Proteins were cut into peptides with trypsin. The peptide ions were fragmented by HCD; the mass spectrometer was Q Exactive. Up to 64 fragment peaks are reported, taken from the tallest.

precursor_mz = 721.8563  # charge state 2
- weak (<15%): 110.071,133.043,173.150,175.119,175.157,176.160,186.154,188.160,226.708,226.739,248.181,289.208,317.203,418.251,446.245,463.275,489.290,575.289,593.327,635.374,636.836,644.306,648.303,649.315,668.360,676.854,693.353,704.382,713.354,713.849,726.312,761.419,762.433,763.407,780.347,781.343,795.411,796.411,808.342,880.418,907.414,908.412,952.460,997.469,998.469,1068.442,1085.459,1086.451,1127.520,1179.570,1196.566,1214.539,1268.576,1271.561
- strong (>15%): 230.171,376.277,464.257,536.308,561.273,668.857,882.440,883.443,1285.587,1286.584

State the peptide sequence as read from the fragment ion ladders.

The precursor sits at m/z 721.8563 with charge 2+, so the neutral mass is 1441.698 Da.

The y series is read from the C-terminus and starts from water plus a proton (19.018):
y1 376.277: +357.259 = K(+229.16)
y2 536.308: +160.031 = C(+57.02)
y3 635.374: +99.066 = V
y4 795.411: +160.037 = C(+57.02)
y5 882.440: +87.029 = S
y6 997.469: +115.029 = D
Delta (MH+ - last y): 445.24 = a gap consistent with D + T, or E + S, after taking off the terminal +229.16

Here is the b series, read from the N-terminus and starting from a proton (1.007):
b1 317.203: +316.196 = S with the terminal +229.16
b2 446.245: +129.042 = E
b3 561.273: +115.028 = D
b4 648.303: +87.030 = S
b5 808.342: +160.039 = C(+57.02)
b6 907.414: +99.072 = V
Beyond the last b ion, up to the whole peptide (MH+, less water): 517.28 = a gap consistent with C(+57.02) + K(+229.16)

Peptide matched to the spectrum: [TMT6plex]-SEDSC[Carbamidomethyl]VC[Carbamidomethyl]K[TMT6plex], computed mass 1441.695 Da.

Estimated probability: 90%
Interpreted peaks: 133.043 (imm. C(cam)); 230.171 (cleaved tag); 289.208 (a_1); 317.203 (b_1); 376.277 (y_1); 418.251 (a_2); 446.245 (b_2); 536.308 (y_2); 561.273 (b_3); 635.374 (y_3); 648.303 (b_4); 713.354 (precursor-NH3^2); 713.849 (precursor-NH3^2 13C); 780.347 (a_5); 795.411 (y_4); 808.342 (b_5); 882.440 (y_5); 907.414 (b_6); 997.469 (y_6)